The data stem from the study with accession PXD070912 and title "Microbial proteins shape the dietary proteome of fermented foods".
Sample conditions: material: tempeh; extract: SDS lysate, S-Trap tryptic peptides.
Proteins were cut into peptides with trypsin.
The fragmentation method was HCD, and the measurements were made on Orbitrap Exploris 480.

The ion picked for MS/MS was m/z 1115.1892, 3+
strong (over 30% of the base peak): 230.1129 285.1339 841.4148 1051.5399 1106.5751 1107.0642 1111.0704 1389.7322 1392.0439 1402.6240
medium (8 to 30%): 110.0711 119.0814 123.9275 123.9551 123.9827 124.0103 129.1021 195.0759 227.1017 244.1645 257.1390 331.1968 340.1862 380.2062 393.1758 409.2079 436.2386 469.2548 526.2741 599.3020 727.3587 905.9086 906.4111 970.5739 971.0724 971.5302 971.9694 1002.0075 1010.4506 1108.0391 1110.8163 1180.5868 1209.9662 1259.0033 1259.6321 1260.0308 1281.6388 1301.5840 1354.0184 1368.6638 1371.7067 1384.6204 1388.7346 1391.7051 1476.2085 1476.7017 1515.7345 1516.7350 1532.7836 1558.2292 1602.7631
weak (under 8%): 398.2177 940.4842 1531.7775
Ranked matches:
1. TQYPSSGSHDQLTPELSFSTEPNLQYTSTK [very likely, 90%]
Calculated monoisotopic mass: 3342.5528 Da | Precursor error: -2.1 ppm | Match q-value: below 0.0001 | Measured neutral mass: 3342.546 Da | Order not fixed by the main ion series: T1-Q2, P4-L12, P14-L16, P22-L24, T27-K30
Fragment assignments:
1051.5399	y9
230.1129	b2
1402.6240	b13
1368.6638	y12
1476.7017	y27(2+) 13C
1281.6388	y11
393.1758	b3
110.0711	Imm-H
1384.6204	b13-18
340.1862	PEL internal
1180.5868	y10
599.3020	y5
1602.7631	y14
1301.5840	b12
436.2386	y4
1516.7350	y13 13C
1515.7345	y13
727.3587	y6
906.4111	b17-17(2+)
1476.2085	y27(2+)
129.1021	y1-18
526.2741	y9(2+)
905.9086	b17-18(2+)